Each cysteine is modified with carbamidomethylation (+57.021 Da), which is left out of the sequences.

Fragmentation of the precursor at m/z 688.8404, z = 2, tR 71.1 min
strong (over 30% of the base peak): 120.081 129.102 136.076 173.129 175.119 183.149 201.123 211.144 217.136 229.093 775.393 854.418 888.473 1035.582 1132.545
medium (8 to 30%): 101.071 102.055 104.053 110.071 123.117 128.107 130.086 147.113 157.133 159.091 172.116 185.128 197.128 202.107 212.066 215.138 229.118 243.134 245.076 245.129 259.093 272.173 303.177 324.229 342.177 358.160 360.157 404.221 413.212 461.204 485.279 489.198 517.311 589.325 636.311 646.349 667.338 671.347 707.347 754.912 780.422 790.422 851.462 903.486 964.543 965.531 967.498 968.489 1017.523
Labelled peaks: 175.119 (y1 +R), 303.177 (y2 +Q), 404.221 (y3 +T), 517.311 (y4 +L), 646.349 (y5 +E), 775.393 (y6 +E), 888.473 (y7 +I), 1017.523 (y8 +E), 1132.545 (y9 +D), 245.129 (b2 +ML), 360.157 (b3 +D), 489.198 (b4 +E), 217.136 (a2), 461.204 (a4), 358.160 (internal LDE), 101.071 (Q immonium), 102.055 (E immonium), 104.053 (M immonium)
Candidate peptides: {"MLDEIEELTQR": "99%"}
Chemical formula: C57H97N15O22S; Share of listed intensity explained: 34%; Measured neutral mass: 1375.666 Da
Likely also present: NNIALALEVTYR [z=2] - 229.093 (b2), 342.177 (b3), 413.212 (b4), 667.338 (y5), 780.422 (y6), 851.462 (y7), 964.543 (y8), 1035.582 (y9)

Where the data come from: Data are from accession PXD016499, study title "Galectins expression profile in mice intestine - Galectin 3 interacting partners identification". The sample comes from Mus musculus. The sample: strain: C57BL/6; material: jejunum enterocytes. The proteins underwent trypsin digestion. Peptides were fragmented with HCD.